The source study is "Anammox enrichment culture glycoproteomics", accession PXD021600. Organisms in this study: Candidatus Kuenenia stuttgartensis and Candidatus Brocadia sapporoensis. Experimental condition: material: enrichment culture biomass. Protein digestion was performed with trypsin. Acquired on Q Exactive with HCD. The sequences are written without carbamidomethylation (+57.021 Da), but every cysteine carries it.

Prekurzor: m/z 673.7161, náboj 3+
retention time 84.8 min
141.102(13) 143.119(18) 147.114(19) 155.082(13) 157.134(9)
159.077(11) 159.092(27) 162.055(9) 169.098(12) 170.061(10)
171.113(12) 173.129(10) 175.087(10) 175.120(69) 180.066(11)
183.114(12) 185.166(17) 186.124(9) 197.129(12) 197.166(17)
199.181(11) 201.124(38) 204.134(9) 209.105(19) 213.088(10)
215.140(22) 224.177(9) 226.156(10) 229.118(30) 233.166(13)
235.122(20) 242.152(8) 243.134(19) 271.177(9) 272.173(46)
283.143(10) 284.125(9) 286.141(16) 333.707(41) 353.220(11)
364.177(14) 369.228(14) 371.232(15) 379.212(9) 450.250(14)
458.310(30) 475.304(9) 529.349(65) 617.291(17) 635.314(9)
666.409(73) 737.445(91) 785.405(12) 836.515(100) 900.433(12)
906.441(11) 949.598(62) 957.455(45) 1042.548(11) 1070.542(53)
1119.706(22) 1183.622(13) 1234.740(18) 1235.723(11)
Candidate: KLEADDLDGIIVAHAGLIR, 99%
Mods: none
Chemical formula: C89H151N25O28
Precursor error: +5.2 ppm
Cleavages seen: 11 of 18
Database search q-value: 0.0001
Protein: Porphobilinogen deaminase (HemC, Q1Q7D2)
Residues: 162-180
Taxon: Kuenenia stuttgartiensis
Precursor neutral mass: 2018.126 Da
Order not fixed by the main ion series: K1-E3, A4-L7, G16-I18
Peak assignments: 143.119: int(GI-CO), 171.113: int(GI), 175.120: y1, 201.124: int(DL-CO), 209.105: int(AH), 215.140: int(LE-CO), 224.177: b2-H2O, 229.118: int(DL), 242.152: int(AGL), 243.134: int(LE), 271.177: y2-NH3, 286.141: int(LDG), 333.707: y6²⁺, 353.220: b3-H2O, 369.228: y7²⁺, 371.232: b3, 379.212: int(VAHA), 458.310: y4, 475.304: y9²⁺, 529.349: y5, 666.409: y6, 737.445: y7, 785.405: b7, 836.515: y8, 900.433: b8, 949.598: y9, 957.455: b9, 1042.548: a10, 1070.542: b10, 1119.706: y11, 1183.622: b11, 1234.740: y12